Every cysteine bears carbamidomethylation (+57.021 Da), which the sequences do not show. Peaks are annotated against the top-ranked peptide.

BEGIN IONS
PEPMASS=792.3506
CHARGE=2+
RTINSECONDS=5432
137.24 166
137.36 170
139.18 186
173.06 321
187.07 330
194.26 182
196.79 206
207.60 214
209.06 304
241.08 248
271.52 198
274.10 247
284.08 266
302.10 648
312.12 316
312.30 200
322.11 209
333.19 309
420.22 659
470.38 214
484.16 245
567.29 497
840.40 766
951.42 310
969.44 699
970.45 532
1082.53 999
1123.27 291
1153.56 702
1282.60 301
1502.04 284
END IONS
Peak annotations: y(3) at 333.19; y(4) at 420.22; y(5) at 567.29; y(7) at 840.40; y(8) at 969.44; y(9) at 1082.53; y(10) at 1153.56; y(11) at 1282.60; b(2) at 173.06; b(3) at 302.10; y(8)-H2O at 951.42; b(3)-H2O at 284.08; b(5)-H2O at 484.16; a(3) at 274.10; GE internal at 187.07
Peptide: DGEEALECLFSTGR
P(correct): 99%
PTMs: only the fixed ones
Precursor mass error: -4.2 ppm
Matched intensity: 65%
Backbone bonds with an ion: 9 of 13
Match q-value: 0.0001
Species: Nitrospira moscoviensis
Precursor neutral mass: 1582.687 Da

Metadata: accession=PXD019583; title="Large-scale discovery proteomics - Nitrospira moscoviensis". Source organism: Nitrospira moscoviensis. Conditions of this sample: run type: fraction series; strain: M-1; genome: NZ_CP011801.1; material: cells; medium: NOB mineral salts medium with nitrite; setting: membrane bioreactor, steady state; extract: soluble protein fraction, high pH reversed-phase fractionated; fraction: high pH fraction 4. Enzyme: trypsin. The instrument was Q Exactive.